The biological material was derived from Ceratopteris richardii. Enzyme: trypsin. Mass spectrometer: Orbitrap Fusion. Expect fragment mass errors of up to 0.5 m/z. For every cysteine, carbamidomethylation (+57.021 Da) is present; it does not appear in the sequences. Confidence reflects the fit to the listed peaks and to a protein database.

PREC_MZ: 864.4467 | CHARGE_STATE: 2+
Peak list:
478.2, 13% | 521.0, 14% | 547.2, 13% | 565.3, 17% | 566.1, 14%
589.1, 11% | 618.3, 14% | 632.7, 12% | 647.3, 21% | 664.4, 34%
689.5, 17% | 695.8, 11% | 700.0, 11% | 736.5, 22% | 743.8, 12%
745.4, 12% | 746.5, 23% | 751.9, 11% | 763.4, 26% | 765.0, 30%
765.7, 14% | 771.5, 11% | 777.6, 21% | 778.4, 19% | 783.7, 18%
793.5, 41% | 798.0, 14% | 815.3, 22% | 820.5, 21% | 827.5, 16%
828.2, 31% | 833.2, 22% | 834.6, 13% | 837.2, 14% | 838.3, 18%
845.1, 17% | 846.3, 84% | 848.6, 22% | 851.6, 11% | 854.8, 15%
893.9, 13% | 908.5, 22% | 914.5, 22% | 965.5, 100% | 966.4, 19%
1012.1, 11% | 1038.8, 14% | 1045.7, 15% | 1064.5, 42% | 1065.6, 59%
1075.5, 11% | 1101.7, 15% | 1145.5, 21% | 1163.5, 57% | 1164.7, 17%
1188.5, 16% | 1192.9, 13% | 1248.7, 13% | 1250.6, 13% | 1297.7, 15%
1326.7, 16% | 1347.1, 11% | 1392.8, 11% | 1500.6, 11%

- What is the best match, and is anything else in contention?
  {"NISSYVVGDVESLAFK": 0.99}

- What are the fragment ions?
  478.2 → y4
793.5 → y7
908.5 → y8
965.5 → y9
1064.5 → y10
1326.7 → y12
1500.6 → y14
664.4 → b6
763.4 → b7
820.5 → b8
1250.6 → b12
547.2 → b5-H2O
647.3 → b6-NH3
745.4 → b7-H2O
746.5 → b7-NH3
565.3 → b5 or y5
1145.5 → b11-H2O or y11-H2O
1163.5 → y11 or b11
966.4 → y9 iso1

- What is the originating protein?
  Diphosphomevalonate decarboxylase (KP509_03G050200, A0A8T2V3X2), residues 348 to 363.

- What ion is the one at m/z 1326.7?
  The ion observed at m/z 1326.7 is y12. It represents the last 12 residues (YVVGDVESLAFK), charge 1+.

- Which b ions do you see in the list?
  b6, b7, b8 and b12.

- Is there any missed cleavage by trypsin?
  None were missed.